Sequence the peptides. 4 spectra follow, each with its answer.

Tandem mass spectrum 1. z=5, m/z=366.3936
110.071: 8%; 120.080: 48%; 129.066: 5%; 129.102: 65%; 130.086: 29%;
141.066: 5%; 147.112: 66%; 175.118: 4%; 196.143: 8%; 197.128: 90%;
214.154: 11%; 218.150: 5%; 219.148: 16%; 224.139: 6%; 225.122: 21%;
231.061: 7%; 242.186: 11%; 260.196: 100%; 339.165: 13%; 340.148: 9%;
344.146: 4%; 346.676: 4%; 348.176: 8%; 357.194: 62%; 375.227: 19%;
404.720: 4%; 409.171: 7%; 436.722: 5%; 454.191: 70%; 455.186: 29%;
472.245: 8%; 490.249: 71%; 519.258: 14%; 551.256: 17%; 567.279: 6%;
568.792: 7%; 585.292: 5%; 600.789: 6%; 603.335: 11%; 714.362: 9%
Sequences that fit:
- SKEHVNIGTIGHVDHGK, 0.90
Intensity explained: 22%
Cleavages seen: 4 of 16
Matched peaks:
mz,ion
147.11,y1
346.68,y6^2
348.18,b6^2
404.72,b7^2
129.10,y1-H2O
130.09,y1-NH3
339.17,b6-H2O^2
110.07,imm. H

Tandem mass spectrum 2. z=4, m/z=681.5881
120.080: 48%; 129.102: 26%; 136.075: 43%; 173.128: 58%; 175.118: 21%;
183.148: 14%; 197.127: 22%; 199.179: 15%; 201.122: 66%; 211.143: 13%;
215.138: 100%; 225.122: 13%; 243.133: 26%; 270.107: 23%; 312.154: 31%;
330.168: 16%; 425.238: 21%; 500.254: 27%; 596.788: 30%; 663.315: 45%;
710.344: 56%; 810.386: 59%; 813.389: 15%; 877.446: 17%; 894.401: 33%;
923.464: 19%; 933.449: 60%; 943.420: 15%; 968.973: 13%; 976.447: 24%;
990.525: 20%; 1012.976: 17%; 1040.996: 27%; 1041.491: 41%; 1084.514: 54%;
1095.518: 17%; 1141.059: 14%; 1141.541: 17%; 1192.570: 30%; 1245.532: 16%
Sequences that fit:
- EISLLSGSAPGREAYPGDIFYTHSR, 0.99
Intensity explained: 74%
Cleavages seen: 14 of 24
Matched peaks:
mz,ion
175.12,y1
500.25,y4
663.32,y5
810.39,y6
923.46,y7
1095.52,y9
1192.57,y10
596.79,y10^2
933.45,y16^2
968.97,y17^2
1041.00,y19^2
1084.51,y20^2
1141.06,y21^2
243.13,b2
330.17,b3
225.12,b2-H2O
312.15,b3-H2O
425.24,b4-H2O
215.14,a2
173.13,internal IS-CO
201.12,internal IS
270.11,internal PGD
120.08,imm. F
136.08,imm. Y
1041.49,y19^2+i

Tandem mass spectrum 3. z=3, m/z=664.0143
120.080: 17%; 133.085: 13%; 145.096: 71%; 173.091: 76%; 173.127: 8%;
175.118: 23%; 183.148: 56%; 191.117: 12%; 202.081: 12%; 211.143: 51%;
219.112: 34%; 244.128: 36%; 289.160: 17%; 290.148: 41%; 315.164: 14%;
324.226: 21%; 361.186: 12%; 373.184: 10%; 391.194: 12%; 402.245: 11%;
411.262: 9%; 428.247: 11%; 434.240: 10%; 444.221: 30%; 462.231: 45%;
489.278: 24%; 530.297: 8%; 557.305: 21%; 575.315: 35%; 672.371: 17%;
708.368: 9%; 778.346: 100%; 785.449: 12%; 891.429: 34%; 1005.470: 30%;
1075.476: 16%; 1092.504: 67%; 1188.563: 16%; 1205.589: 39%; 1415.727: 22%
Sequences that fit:
- TAAFAIPILSNLDC[+71.0371]SINR, 0.90
Matched peaks:
mz,ion
175.12,y1
289.16,y2
402.25,y3
489.28,y4
778.35,y6
891.43,y7
1005.47,y8
1092.50,y9
1205.59,y10
1415.73,y12
708.37,y12^2
173.09,b2
244.13,b3
391.19,b4
462.23,b5
575.32,b6
672.37,b7
785.45,b8
1075.48,y9-NH3
1188.56,y10-NH3
373.18,b4-H2O
444.22,b5-H2O
557.31,b6-H2O
145.10,a2
434.24,a5
183.15,internal IP-CO
191.12,internal AF-CO
202.08,internal SN
211.14,internal IP
219.11,internal AF
290.15,internal AAF
315.16,internal LSN
324.23,internal IPI
361.19,internal AAFA
428.25,internal ILSN
120.08,imm. F

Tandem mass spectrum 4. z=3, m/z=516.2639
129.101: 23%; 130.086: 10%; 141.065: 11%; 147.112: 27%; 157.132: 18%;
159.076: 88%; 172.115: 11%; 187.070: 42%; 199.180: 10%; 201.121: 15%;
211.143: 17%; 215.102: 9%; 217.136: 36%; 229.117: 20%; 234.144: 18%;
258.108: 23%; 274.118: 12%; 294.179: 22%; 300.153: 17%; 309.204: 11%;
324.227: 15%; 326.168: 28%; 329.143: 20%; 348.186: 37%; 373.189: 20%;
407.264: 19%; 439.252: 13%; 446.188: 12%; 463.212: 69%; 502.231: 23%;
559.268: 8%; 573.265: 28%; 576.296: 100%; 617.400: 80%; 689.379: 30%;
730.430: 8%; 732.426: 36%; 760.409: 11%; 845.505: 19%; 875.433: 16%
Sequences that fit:
- MIQEAVDALIDNSK, 0.99
Intensity explained: 52%
Cleavages seen: 10 of 13
Matched peaks:
mz,ion
147.11,y1
234.14,y2
348.19,y3
463.21,y4
576.30,y5
689.38,y6
760.41,y7
373.19,b3
502.23,b4
573.27,b5
129.10,y1-H2O
130.09,y1-NH3
446.19,y4-NH3
559.27,y5-NH3
217.14,a2
201.12,internal ID-CO
215.10,internal VD
229.12,internal ID
258.11,internal QE
329.14,internal QEA
Probable co-eluting peptide: DAIDPLLFK/2 at m/z 516.29, with b2 187.07, y2 294.18, b3 300.15, y3 407.26, y5 617.40, y6 732.43, y7 845.51

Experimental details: Enzyme: trypsin. Note that the data were acquired on Orbitrap Exploris 480 with HCD fragmentation.